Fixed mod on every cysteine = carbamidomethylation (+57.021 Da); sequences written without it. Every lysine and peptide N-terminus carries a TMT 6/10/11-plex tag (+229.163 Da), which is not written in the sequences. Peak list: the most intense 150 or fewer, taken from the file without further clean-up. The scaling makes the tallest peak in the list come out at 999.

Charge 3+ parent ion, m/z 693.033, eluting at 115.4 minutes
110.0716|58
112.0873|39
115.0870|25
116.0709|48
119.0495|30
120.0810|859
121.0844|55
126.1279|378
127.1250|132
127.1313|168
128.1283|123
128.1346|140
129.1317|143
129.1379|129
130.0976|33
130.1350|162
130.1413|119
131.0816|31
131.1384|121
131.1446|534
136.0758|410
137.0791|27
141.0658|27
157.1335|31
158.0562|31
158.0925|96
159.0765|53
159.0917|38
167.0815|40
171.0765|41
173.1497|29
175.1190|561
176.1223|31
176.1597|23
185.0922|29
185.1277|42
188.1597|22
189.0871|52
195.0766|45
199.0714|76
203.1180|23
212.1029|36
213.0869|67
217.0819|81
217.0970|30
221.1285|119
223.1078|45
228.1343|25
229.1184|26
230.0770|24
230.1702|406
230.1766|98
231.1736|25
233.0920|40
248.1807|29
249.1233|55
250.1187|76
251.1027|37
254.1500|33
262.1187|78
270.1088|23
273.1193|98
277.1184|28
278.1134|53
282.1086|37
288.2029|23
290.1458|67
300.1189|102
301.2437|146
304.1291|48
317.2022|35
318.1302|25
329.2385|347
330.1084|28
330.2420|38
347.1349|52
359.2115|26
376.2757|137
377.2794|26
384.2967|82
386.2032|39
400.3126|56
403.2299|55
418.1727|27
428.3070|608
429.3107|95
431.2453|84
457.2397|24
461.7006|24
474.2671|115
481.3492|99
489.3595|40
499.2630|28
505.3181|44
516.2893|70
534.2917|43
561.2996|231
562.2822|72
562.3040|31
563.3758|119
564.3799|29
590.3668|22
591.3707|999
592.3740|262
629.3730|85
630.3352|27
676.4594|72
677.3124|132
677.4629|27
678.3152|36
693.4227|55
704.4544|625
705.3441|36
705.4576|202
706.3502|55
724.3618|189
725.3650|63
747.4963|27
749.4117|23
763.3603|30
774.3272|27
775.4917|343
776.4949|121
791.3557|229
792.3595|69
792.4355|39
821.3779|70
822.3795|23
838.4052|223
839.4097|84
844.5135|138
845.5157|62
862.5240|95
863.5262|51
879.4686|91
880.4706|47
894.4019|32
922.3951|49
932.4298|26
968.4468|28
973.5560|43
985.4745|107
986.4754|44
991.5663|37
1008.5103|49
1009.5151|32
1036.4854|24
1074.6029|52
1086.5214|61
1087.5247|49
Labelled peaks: 175.12: y1 +R, 290.15: y2 +D, 403.23: y3 +I, 474.27: y4 +A, 561.30: y5 +S, 724.36: y6 +Y, 838.41: y7 +N, 985.47: y8 +F, 1086.52: y9 +T, 329.24: b1 +V, 428.31: b2 +V, 591.37: b3 +Y, 704.45: b4 +L, 775.49: b5 +A, 862.52: b6 +S, 991.57: b7 +E, 158.09: y1-NH3, 273.12: y2-NH3, 386.20: y3-NH3, 457.24: y4-NH3, 706.35: y6-H2O, 821.38: y7-NH3, 968.45: y8-NH3, 844.51: b6-H2O, 973.56: b7-H2O, 1074.60: b8-H2O, 301.24: a1, 400.31: a2, 563.38: a3, 676.46: a4, 747.50: a5, 131.08: int AS-CO, 141.07: int AS-H2O, 157.13: int LA-CO, 159.08: int AS, 185.13: int LA, 189.09: int SE-CO, 199.07: int SE-H2O, 217.08: int SE, 221.13: int TF-CO, 223.11: int YS-CO, 229.12: int ID, 233.09: int YS-H2O, 249.12: int TF, 250.12: int NY-CO, 251.10: int YS, 262.12: int FN, 278.11: int NY, 300.12: int SET-H2O, 318.13: int SET, 112.09: imm(R-NH3), 120.08: imm(F), 136.08: imm(Y), 230.17: whole tag, 126.13: tag reporter, 127.13: tag reporter, 127.13: tag reporter, 128.13: tag reporter, 128.13: tag reporter, 129.13: tag reporter, 129.14: tag reporter, 130.14: tag reporter, 130.14: tag reporter, 131.14: tag reporter, 131.14: tag reporter, 121.08: imm(F) isotope, 137.08: imm(Y) isotope, 176.12: y1 isotope, 231.17: whole tag isotope, 330.24: b1 isotope, 429.31: b2 isotope, 562.30: y5 isotope, 564.38: a3 isotope, 592.37: b3 isotope, 677.46: a4 isotope, 705.46: b4 isotope, 725.37: y6 isotope, 776.49: b5 isotope, 822.38: y7-NH3 isotope, 839.41: y7 isotope, 845.52: b6-H2O isotope, 863.53: b6 isotope, 986.48: y8 isotope, 1087.52: y9 isotope
Best match: VVYLASETFNYSAIDR (confidence 0.99)
Modifications: only the fixed ones | Elemental formula: C92[13C]4H146N21[15N]O29 | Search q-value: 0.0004 | Protein match: Phosphatidylinositol 4-kinase type 2-alpha (PI4K2A, Q9BTU6) | Position in protein: 213-228 | Protein's organism: Homo sapiens | Neutral mass: 2076.077 Da | Order not shown by the fragments: none

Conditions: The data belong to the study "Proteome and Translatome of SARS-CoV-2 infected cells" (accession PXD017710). Sample origin: Homo sapiens. Conditions of this sample: run type: fraction series; material: cells; fraction: 5. Proteolysis was carried out with trypsin. Fragmentation: HCD; instrument: Q Exactive HF.